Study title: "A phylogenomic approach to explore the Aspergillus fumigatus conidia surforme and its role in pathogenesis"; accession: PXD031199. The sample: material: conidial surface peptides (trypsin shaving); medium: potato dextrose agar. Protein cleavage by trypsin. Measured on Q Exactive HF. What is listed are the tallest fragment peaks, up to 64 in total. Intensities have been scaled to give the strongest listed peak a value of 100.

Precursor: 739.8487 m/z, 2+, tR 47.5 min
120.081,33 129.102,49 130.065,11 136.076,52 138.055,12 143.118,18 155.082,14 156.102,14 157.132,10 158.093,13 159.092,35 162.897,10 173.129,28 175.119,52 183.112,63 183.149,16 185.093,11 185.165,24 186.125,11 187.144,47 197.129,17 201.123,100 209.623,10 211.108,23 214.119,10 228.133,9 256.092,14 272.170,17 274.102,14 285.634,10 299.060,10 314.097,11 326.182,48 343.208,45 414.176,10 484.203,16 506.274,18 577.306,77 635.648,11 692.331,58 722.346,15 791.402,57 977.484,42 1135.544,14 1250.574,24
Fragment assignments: {"175.12": "y1", "343.21": "y3", "506.27": "y4", "577.31": "y5", "692.33": "y6", "791.40": "y7", "977.48": "y8", "1135.54": "y10", "1250.57": "y11", "158.09": "y1-17", "326.18": "y3-17", "211.11": "b2-18", "484.20": "b5-18", "201.12": "a2", "256.09": "int(DGT-18)", "274.10": "int(DGT)", "136.08": "immonium Y", "159.09": "immonium W"}
Plausible peptides: {"EVDGTWVDAYPAR": 0.99}
Molecular formula: C66H95N17O22 | Precursor mass error: -0.6 ppm | Precursor neutral mass: 1477.683 Da | Peptide ends: one end was not made by the enzyme